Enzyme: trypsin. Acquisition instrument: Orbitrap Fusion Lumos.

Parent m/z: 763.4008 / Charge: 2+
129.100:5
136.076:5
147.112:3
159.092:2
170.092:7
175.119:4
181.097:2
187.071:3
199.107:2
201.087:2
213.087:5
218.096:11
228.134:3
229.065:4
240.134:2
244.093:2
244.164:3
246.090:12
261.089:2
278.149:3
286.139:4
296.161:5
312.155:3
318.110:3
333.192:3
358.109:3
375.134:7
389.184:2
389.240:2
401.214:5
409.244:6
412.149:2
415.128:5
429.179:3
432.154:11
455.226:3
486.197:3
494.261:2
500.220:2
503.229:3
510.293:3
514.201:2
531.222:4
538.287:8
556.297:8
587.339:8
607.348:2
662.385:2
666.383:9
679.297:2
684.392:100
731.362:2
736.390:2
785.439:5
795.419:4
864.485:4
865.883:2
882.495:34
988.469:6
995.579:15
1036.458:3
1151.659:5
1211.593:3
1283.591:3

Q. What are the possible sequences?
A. NMEGVIPTPPTLEK - confident

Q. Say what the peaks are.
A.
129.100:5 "none"
136.076:5 "none"
147.112:3 "y1"
159.092:2 "none"
170.092:7 "none"
175.119:4 "none"
181.097:2 "int PT-H2O"
187.071:3 "int EG"
199.107:2 "int PT"
201.087:2 "none"
213.087:5 "none"
218.096:11 "a2"
228.134:3 "none"
229.065:4 "b2-NH3"
240.134:2 "none"
244.093:2 "none"
244.164:3 "none"
246.090:12 "b2"
261.089:2 "int ME"
278.149:3 "int PTP-H2O"
286.139:4 "int EGV"
296.161:5 "int PTP"
312.155:3 "none"
318.110:3 "int MEG"
333.192:3 "none"
358.109:3 "b3-NH3"
375.134:7 "b3"
389.184:2 "none"
389.240:2 "y3"
401.214:5 "none"
409.244:6 "int IPTP"
412.149:2 "none"
415.128:5 "b4-NH3"
429.179:3 "none"
432.154:11 "b4"
455.226:3 "none"
486.197:3 "none"
494.261:2 "int PTPPT"
500.220:2 "none"
503.229:3 "a5"
510.293:3 "none"
514.201:2 "b5-NH3"
531.222:4 "b5"
538.287:8 "int PPTLE"
556.297:8 "none"
587.339:8 "y5"
607.348:2 "int PTPPTL"
662.385:2 "none"
666.383:9 "y6-H2O"
679.297:2 "none"
684.392:100 "y6"
731.362:2 "none"
736.390:2 "none"
785.439:5 "y7"
795.419:4 "none"
864.485:4 "y8-H2O"
865.883:2 "none"
882.495:34 "y8"
988.469:6 "none"
995.579:15 "y9"
1036.458:3 "none"
1151.659:5 "y11"
1211.593:3 "none"
1283.591:3 "none"